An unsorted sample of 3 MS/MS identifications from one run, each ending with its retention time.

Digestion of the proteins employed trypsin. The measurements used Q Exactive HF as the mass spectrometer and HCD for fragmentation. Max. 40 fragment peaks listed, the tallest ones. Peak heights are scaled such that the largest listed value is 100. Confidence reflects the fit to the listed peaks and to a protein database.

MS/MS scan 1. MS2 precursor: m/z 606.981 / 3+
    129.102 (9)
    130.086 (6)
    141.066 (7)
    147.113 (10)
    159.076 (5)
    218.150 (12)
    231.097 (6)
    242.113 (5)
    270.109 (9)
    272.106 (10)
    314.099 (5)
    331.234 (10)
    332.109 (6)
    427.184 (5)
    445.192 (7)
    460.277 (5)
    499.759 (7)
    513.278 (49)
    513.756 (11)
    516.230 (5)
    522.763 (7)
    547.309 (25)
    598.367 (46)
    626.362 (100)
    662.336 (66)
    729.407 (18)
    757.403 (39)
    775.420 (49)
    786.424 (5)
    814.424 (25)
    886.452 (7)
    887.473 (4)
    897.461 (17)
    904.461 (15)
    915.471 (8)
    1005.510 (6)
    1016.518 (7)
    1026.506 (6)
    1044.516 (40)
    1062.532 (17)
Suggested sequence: RGELGIMGTELN[Deamidated]SELAK
Assignment confidence: 99%
Runners-up: -
What each peak is: 129.10: y1-H2O | 130.09: y1-NH3 | 141.07: int(GT-H2O) | 147.11: y1 | 159.08: int(GT) | 218.15: y2 | 231.10: int(TE) | 314.10: int(N[Deamidated]SE-H2O) | 331.23: y3 | 332.11: int(N[Deamidated]SE) | 445.19: int(ELN[Deamidated]S) | 460.28: y4 | 513.28: b5 | 513.76: b10-H2O^2+ | 522.76: b10^2+ | 547.31: y5 | 598.37: a6 | 626.36: b6 | 662.34: y6 | 729.41: a7 | 757.40: b7 | 775.42: y7 | 786.42: a8 | 814.42: b8 | 886.45: y8-H2O | 887.47: a9 | 897.46: b9-H2O | 904.46: y8 | 915.47: b9 | 1005.51: y9 | 1016.52: a10 | 1026.51: b10-H2O | 1044.52: b10 | 1062.53: y10
Recorded at 88.7 min

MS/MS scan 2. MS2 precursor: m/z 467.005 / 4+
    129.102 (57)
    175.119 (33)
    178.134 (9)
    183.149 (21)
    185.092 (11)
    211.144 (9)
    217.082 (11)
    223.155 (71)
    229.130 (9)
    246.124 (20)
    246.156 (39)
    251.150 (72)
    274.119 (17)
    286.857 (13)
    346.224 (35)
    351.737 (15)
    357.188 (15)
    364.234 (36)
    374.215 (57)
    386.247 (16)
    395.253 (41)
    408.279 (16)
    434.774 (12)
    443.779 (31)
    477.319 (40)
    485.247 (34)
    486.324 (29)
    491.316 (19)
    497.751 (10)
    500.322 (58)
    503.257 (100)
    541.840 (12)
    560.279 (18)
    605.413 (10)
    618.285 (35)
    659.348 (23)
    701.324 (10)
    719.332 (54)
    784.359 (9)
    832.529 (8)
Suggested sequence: HILLKPSPIM[Oxidation]TDQ[Deamidated]QAR
Assignment confidence: 95%
Runners-up: -
What each peak is: 175.12: y1 | 183.15: int(PI-CO) | 185.09: int(PS) | 211.14: int(PI) | 217.08: int(TD) | 223.16: a2 | 229.13: y2-NH3 | 246.16: y2 | 251.15: b2 | 346.22: b3-H2O | 351.74: b6^2+ | 357.19: y3-NH3 | 364.23: b3 | 374.22: y3 | 386.25: b7-H2O^2+ | 395.25: b7^2+ | 434.77: b8-H2O^2+ | 443.78: b8^2+ | 477.32: b4 | 485.25: y4-H2O | 491.32: b9-H2O^2+ | 500.32: b9^2+ | 503.26: y4 | 605.41: b5 | 618.29: y5 | 701.32: y6-H2O | 719.33: y6
Recorded at 61.8 min

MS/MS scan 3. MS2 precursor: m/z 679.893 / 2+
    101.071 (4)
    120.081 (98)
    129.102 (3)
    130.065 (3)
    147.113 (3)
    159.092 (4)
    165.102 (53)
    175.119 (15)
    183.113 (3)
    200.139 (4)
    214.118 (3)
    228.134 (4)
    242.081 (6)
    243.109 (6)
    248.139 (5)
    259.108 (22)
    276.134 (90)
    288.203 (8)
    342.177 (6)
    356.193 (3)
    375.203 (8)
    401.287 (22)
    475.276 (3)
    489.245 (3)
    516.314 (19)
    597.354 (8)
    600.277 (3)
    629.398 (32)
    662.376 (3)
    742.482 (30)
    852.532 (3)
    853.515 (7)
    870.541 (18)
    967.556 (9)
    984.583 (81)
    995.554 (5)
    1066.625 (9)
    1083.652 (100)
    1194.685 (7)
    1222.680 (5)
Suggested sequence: FQVNQLLDILR
Assignment confidence: 99%
Runners-up: -
What each peak is: 101.07: Q immonium | 120.08: F immonium | 175.12: y1 | 200.14: int(QV-CO) | 214.12: int(VN) | 228.13: int(QV) | 243.11: int(NQ) | 248.14: a2 | 259.11: b2-NH3 | 276.13: b2 | 288.20: y2 | 342.18: int(QVN) | 356.19: int(NQL) | 375.20: b3 | 401.29: y3 | 489.25: b4 | 516.31: y4 | 597.35: y10-H2O^2+ | 600.28: b5-NH3 | 629.40: y5 | 742.48: y6 | 852.53: y7-H2O | 853.52: y7-NH3 | 870.54: y7 | 967.56: y8-NH3 | 984.58: y8 | 1066.63: y9-NH3 | 1083.65: y9 | 1194.69: y10-NH3
Recorded at 129.5 min